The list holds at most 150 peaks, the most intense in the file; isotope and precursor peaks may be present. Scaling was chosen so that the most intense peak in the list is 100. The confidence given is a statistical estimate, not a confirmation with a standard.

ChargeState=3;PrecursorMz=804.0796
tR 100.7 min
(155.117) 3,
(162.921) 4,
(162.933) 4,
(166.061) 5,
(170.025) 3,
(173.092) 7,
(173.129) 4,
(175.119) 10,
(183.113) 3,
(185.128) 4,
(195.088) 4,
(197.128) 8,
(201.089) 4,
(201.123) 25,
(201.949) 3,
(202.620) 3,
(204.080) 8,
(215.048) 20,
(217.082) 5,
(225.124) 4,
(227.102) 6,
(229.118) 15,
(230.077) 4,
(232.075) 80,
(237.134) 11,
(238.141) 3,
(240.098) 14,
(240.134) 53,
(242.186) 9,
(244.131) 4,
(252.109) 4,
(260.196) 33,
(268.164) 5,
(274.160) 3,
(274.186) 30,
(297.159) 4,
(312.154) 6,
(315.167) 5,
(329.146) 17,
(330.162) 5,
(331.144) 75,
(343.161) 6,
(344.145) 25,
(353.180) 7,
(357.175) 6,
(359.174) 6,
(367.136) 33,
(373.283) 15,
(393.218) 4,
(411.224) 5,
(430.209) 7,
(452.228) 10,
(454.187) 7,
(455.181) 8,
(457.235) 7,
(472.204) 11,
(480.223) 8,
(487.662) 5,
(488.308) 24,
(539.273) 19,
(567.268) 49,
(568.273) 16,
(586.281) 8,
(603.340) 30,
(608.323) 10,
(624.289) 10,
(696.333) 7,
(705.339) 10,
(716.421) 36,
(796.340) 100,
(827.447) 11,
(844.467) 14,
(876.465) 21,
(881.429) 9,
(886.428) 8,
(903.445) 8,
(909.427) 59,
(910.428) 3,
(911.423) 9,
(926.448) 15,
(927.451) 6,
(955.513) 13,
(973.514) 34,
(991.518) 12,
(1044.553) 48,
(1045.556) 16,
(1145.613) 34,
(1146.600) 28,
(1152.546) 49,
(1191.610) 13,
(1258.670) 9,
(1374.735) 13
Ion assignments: y(2) +LK at 260.20; y(3) +I at 373.28; y(4) +D at 488.31; y(5) +D at 603.34; y(6) +L at 716.42; y(7) +Q at 844.47; y(8) +E at 973.51; y(9) +A at 1044.55; y(10) +T at 1145.61; y(11) +L at 1258.67; b(2) +AC[Carbamidomethyl] at 232.08; b(3) +V at 331.14; b(4) +V at 430.21; b(5) +H at 567.27; b(6) +G at 624.29; b(8) +GD at 796.34; b(9) +L at 909.43; b(11) +KD at 1152.55; y(2)-H2O at 242.19; y(7)-NH3 at 827.45; y(8)-H2O at 955.51; a(2) at 204.08; a(5) at 539.27; a(9) at 881.43; internal-TA at 173.09; internal-HG at 195.09; internal-DL-CO at 201.12; internal-DL at 229.12; internal-GGD at 230.08; internal-VH at 237.13; internal-KD at 244.13; internal-HGG at 252.11; internal-AEQ at 329.15; internal-GGDL at 343.16; internal-LDD at 344.15; internal-QLD at 357.18; internal-C[Carbamidomethyl]VV at 359.17; internal-HGGD at 367.14; internal-QLDD at 472.20; b(5) 13C at 568.27; b(9) 13C at 910.43; y(9) 13C at 1045.56
Candidate: AC[Carbamidomethyl]VVHGGDLKDLTAEQLDDILK
Assignment confidence: 0.99
Molecular formula: C103H172N28O36S
Calculated mass: 2409.2210 Da
Explained intensity: 69%
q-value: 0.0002
Measured neutral mass: 2409.217 Da

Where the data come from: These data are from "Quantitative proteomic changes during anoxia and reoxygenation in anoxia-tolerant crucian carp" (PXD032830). Recorded for this sample: organism: Carassius carassius. The peptides result from digestion with trypsin. The instrument was Q Exactive.